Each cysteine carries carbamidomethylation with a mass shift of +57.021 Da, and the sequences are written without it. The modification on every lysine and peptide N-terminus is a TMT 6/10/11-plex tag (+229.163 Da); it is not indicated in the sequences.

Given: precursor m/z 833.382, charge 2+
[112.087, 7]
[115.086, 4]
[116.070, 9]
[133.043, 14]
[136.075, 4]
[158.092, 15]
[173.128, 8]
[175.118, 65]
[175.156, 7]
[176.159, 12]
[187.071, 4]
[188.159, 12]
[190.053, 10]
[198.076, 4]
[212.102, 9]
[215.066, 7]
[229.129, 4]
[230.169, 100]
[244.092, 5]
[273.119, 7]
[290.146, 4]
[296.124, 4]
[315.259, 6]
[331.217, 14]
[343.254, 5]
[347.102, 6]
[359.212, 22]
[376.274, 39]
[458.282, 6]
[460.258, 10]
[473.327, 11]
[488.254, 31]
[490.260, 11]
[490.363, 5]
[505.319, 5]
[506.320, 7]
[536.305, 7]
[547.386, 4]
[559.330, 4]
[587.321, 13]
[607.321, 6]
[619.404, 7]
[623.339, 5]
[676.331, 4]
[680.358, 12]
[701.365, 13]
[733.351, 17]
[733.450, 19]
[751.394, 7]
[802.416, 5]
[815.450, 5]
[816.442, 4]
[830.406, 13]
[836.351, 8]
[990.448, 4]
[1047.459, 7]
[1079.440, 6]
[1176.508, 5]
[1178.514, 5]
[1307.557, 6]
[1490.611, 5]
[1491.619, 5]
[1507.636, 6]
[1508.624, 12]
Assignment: EEVNECGESIDR, near certain, 99%
Mods: only the fixed ones
Calculated monoisotopic mass: 1664.7515 Da
Share of listed intensity explained: 56%
Source protein: Pleckstrin homology domain-containing family A member 1 (PLEKHA1, Q9HB21)
Measured neutral mass: 1664.749 Da
Order not fixed by the main ion series: S9-I10
Peak labels: 112.087 R-NH3 immonium | 133.043 C(cam) immonium | 158.092 y1-NH3 | 175.118 y1 | 230.169 intact tag | 273.119 y2-NH3 | 290.146 y2 | 331.217 a1 | 347.102 internal ECG | 359.212 b1 | 460.258 a2 | 488.254 b2 | 490.260 y4 | 559.330 a3 | 587.321 b3 | 676.331 y6 | 701.365 b4 | 802.416 a5 | 830.406 b5 | 836.351 y7 | 990.448 b6 | 1047.459 b7 | 1079.440 y9 | 1176.508 b8 | 1178.514 y10 | 1307.557 y11

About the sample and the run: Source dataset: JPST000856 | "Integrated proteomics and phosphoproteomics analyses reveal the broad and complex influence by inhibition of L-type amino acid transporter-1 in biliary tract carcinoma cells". Sampled organism(s): Homo sapiens. Sample details: strain: KKU-213; material: biliary tract cancer cells; extract: whole proteome. For digestion, trypsin was used. Mass spectrometer used: Q Exactive.